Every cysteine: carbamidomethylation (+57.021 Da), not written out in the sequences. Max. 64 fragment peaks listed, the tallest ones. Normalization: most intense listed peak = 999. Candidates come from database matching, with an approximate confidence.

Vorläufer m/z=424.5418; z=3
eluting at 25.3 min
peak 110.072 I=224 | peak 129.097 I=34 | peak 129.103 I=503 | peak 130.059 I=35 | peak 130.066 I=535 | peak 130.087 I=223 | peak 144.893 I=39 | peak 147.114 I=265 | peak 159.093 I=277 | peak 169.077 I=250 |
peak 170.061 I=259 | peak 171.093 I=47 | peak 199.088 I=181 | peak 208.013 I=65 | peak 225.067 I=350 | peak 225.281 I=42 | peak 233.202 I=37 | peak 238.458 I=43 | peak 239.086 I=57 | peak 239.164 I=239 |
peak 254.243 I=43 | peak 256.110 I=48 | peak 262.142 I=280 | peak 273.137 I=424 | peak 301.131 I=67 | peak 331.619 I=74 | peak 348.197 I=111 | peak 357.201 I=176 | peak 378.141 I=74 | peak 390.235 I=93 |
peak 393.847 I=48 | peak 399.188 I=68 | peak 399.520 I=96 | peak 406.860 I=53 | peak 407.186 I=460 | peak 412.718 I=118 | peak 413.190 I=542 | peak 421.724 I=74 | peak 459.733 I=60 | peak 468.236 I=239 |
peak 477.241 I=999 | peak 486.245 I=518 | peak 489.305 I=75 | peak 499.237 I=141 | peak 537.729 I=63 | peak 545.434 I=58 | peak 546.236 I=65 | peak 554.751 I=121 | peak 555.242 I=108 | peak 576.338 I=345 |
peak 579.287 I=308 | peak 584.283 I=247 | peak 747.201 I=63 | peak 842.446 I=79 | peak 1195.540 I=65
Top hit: NWEEHSVKDK (confidence 0.99)
Elemental formula: C55H82N16O19 | Calculated monoisotopic mass: 1270.5942 Da | Share of listed intensity explained: 51%
Fragment matches: immonium H (110.072); y1-H2O (129.103); y1-NH3 (130.087); y1 (147.114); immonium W (159.093); y2 (262.142); a2 (273.137); b2 (301.131); y6-H2O++ (348.197); y6++ (357.201); y3 (390.235); y7-H2O++ (412.718); y7++ (421.724); y8-H2O++ (477.241); y8++ (486.245); y4 (489.305); y5 (576.338); y9++ (579.287); y7 (842.446)

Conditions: Sample species: Homo sapiens. Digestion protease: trypsin. Fragmentation = HCD.